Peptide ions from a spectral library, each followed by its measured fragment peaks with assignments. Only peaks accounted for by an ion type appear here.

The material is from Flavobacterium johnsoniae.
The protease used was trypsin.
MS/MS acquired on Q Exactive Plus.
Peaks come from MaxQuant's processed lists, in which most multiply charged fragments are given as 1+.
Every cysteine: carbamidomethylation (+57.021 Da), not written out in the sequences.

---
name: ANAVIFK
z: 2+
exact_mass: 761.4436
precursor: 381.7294
peaks:
- [72.081, 29.0, "immonium V"]
- [84.081, 60.0, "immonium K-NH3"]
- [86.097, 87.6, "immonium L/I"]
- [120.081, 28.9, "immonium F"]
- [129.102, 82.1, "y1-H2O+"]
- [130.086, 49.8, "y1-NH3+"]
- [147.112, 100.0, "y1+"]
- [158.093, 8.9, "a2+"]
- [169.061, 12.4, "b2-NH3+"]
- [186.087, 28.8, "b2+"]
- [257.125, 8.6, "b3+"]
- [294.181, 60.0, "y2+"]
- [407.262, 38.4, "y3+"]
- [577.365, 17.3, "y5+"]
- [691.406, 9.8, "y6+"]
Match confidence: 0.99

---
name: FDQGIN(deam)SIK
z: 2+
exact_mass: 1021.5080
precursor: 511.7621
peaks:
- [84.045, 9.5, "immonium Q-NH3"]
- [84.082, 14.1, "immonium K-NH3"]
- [86.097, 34.9, "immonium L/I"]
- [88.040, 3.8, "immonium D"]
- [101.072, 16.7, "immonium Q"]
- [120.081, 100.0, "immonium F"]
- [129.103, 18.2, "y1-H2O+"]
- [130.087, 10.8, "y1-NH3+"]
- [147.113, 23.1, "y1+"]
- [235.108, 20.6, "a2+"]
- [244.093, 2.4, "int(DQ)"]
- [260.197, 9.6, "y2+"]
- [263.103, 12.9, "b2+"]
- [301.114, 1.3, "int(DQG)"]
- [308.172, 1.4, "y6-NH3++"]
- [347.229, 16.7, "y3+"]
- [371.709, 7.3, "y7-H2O++"]
- [444.245, 2.9, "y4-H2O+"]
- [448.184, 1.4, "b4+"]
- [462.258, 26.3, "y4+"]
- [575.345, 2.1, "y5+"]
- [632.362, 23.6, "y6+"]
- [742.411, 3.9, "y7-H2O+"]
- [743.393, 18.1, "y7-NH3+"]
- [760.424, 4.0, "y7+"]
- [875.446, 16.7, "y8+"]
Match confidence: 0.99

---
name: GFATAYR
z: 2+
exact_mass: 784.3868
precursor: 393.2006
peaks:
- [74.061, 5.5, "immonium T"]
- [120.081, 65.7, "immonium F"]
- [136.076, 34.1, "immonium Y"]
- [175.119, 17.4, "y1+"]
- [177.102, 100.0, "a2+"]
- [205.097, 35.3, "b2+"]
- [276.134, 2.7, "b3+"]
- [321.156, 2.9, "y2-NH3+"]
- [338.181, 3.5, "y2+"]
- [384.196, 4.4, "precursor-H2O++"]
- [409.220, 9.0, "y3+"]
- [510.268, 31.6, "y4+"]
- [563.289, 17.5, "y5-H2O+"]
- [581.304, 74.3, "y5+"]
Match confidence: 0.95